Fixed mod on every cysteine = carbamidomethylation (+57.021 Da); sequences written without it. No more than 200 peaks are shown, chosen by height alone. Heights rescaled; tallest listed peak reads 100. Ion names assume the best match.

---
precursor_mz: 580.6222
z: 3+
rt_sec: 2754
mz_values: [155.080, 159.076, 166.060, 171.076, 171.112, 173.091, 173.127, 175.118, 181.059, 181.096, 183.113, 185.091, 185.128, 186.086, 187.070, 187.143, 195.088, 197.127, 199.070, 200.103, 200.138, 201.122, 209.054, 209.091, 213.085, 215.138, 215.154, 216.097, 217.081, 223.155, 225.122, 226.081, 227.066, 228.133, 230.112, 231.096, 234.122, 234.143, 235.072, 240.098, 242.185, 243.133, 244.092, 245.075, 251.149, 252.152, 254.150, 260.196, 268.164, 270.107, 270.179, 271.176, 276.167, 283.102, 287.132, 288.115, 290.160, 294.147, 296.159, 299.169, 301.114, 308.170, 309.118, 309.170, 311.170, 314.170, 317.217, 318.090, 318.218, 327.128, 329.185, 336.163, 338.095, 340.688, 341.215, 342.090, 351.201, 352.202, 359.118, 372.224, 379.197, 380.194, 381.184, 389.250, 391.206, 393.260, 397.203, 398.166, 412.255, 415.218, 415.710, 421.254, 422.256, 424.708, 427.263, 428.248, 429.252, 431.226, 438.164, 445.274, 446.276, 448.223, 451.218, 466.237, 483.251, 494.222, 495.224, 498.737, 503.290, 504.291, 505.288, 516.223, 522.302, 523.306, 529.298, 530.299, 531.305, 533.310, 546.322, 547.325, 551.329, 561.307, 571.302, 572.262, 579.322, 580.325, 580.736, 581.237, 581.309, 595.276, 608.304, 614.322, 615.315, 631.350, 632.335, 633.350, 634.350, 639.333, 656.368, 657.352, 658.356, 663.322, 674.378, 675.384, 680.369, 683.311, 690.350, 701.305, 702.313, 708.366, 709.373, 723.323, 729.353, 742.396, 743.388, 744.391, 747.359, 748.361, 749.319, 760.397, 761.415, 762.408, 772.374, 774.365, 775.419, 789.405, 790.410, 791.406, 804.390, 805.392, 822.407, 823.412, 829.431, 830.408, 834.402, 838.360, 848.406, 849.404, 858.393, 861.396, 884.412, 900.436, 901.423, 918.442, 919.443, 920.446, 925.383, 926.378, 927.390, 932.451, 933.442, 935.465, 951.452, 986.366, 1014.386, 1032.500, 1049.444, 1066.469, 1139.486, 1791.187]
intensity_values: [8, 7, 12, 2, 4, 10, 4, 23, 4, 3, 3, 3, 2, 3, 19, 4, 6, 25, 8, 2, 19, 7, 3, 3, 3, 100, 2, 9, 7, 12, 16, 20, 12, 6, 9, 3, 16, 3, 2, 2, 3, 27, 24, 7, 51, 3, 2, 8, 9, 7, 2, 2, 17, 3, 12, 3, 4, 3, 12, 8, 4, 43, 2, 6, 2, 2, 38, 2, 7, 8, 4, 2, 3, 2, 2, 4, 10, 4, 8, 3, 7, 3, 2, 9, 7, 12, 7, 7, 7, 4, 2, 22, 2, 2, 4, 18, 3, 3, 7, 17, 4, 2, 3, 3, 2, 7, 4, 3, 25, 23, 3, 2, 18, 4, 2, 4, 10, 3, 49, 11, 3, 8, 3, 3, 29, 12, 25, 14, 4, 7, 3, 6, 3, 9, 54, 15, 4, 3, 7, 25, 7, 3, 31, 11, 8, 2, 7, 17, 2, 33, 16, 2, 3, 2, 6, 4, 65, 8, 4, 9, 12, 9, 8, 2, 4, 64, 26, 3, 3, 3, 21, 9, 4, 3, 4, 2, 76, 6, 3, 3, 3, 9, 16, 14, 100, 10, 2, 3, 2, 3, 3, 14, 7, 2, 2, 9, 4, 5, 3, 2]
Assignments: 260.196 y2 +IK, 317.217 y3 +G, 445.274 y4 +Q, 546.322 y5 +T, 674.378 y6 +Q, 789.405 y7 +D, 918.442 y8 +E, 1032.500 y9 +N, 251.149 b2 +LH, 308.170 b3 +G, 421.254 b4 +L, 522.302 b5 +T, 708.366 b7 +GE, 822.407 b8 +N, 951.452 b9 +E, 1066.469 b10 +D, 242.185 y2-H2O, 427.263 y4-H2O, 428.248 y4-NH3, 529.298 y5-NH3, 656.368 y6-H2O, 657.352 y6-NH3, 329.185 y6-NH3 2+, 772.374 y7-NH3, 900.436 y8-H2O, 901.423 y8-NH3, 451.218 y8-NH3 2+, 572.262 y10-H2O 2+, 290.160 b3-H2O, 561.307 b6-H2O, 690.350 b7-H2O, 804.390 b8-H2O, 933.442 b9-H2O, 1049.444 b10-NH3, 223.155 a2, 393.260 a4, 680.369 a7, 270.107 internal TGE-H2O, 283.102 internal GEN-H2O, 287.132 internal TQG, 288.115 internal TGE, 299.169 internal QGI, 301.114 internal GEN, 359.118 internal NED, 252.152 b2 iso1, 309.170 b3 iso1, 318.218 y3 iso1, 422.256 b4 iso1, 429.252 y4-NH3 iso1, 446.276 y4 iso1, 523.306 b5 iso1, 547.325 y5 iso1, 658.356 y6-NH3 iso1, 675.384 y6 iso1, 709.373 b7 iso1, 790.410 y7 iso1, 805.392 b8-H2O iso1, 823.412 b8 iso1
Peptide: LHGLTGENEDQTQGIK
Posterior probability: 0.99
Lower-ranked matches: none close
PTMs: none; Calculated monoisotopic mass: 1738.8486 Da; Precursor error: -2.2 ppm; Matched intensity: 36%; Bond coverage: 12 of 15; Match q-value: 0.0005; Precursor neutral mass: 1738.845 Da; Residues the ladder does not order: L1-H2, G6-E7, I15-K16

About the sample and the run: Proteins were digested with trypsin. Peptides were fragmented with HCD and the spectra were recorded on Q Exactive.